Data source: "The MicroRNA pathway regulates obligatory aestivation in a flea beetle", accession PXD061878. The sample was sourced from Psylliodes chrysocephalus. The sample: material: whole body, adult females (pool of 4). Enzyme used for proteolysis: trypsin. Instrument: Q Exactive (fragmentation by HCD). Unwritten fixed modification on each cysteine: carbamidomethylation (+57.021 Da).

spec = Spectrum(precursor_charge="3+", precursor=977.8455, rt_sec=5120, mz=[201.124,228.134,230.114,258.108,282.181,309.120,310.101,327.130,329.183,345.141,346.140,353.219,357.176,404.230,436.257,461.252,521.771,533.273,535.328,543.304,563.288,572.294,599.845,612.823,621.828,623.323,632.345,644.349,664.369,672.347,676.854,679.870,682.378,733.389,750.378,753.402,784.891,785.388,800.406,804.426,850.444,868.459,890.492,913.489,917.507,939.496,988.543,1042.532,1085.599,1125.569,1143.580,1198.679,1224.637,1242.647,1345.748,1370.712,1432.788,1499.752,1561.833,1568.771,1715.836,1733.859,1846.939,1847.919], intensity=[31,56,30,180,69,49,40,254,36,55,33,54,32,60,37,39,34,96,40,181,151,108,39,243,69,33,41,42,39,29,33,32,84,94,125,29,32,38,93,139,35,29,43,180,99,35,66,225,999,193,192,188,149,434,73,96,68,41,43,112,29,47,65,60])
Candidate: [-17.0265]-QVIHPNQIETVQESFLPALATVEWAK (prob. 0.99)
Mods: cyclisation to pyroglutamate on the N-terminus
Share of listed intensity explained: 91%
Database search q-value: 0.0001
Fragment annotation: y2-NH3 at 201.124, int VQ at 228.134, int QE-CO at 230.114, int QE at 258.108, int LPA at 282.181, int QES-H2O at 327.130, int TVQ at 329.183, int QES at 345.141, int PALA at 353.219, int VQE at 357.176, y3 at 404.230, b4 at 461.252, b9 2+ at 521.771, y4 at 533.273, y10 2+ at 543.304, b10-H2O 2+ at 563.288, b10 2+ at 572.294, y11 2+ at 599.845, b11-H2O 2+ at 612.823, b11 2+ at 621.828, y5 at 632.345, a6 at 644.349, y12-H2O 2+ at 664.369, b6 at 672.347, b12-H2O 2+ at 676.854, y6 at 733.389, b13 2+ at 750.378, b14-H2O 2+ at 784.891, b14-NH3 2+ at 785.388, b7 at 800.406, y7 at 804.426, b8 at 913.489, y8 at 917.507, y9 at 988.543, b9 at 1042.532, y10 at 1085.599, b10-H2O at 1125.569, b10 at 1143.580, y11 at 1198.679, b11-H2O at 1224.637, b11 at 1242.647, y12 at 1345.748, b12 at 1370.712, y13 at 1432.788, b13 at 1499.752, y14 at 1561.833, b14-H2O at 1568.771, b15-H2O at 1715.836, b15 at 1733.859, b16 at 1846.939